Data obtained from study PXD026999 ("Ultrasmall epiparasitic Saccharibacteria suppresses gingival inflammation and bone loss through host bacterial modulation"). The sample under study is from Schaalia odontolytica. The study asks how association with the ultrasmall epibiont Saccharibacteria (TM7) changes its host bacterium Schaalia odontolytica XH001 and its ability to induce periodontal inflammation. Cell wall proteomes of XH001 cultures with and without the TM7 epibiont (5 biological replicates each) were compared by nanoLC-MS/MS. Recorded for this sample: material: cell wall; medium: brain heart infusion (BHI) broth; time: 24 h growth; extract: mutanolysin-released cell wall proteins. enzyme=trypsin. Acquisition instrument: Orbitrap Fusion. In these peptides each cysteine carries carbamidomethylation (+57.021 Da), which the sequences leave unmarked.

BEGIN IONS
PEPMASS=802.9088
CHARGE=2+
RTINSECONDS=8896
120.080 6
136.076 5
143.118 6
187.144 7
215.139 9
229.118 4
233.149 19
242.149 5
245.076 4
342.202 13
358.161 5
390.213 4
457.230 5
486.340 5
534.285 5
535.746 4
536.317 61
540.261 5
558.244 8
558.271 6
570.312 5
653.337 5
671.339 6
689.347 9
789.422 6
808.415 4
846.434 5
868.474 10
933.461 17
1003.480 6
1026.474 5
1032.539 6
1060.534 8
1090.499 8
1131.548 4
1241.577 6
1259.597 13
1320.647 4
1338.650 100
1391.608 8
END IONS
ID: GPVTEGLGYEQAGITL 0.80
Observed mass: 1603.803 Da
What each peak is: y2 = 233.149 | b10 = 1003.480 | b11 = 1131.548 | b13 = 1259.597 | y2-18 = 215.139 | y9-18 = 933.461 | b13-18 = 1241.577 | imm(Y) = 136.076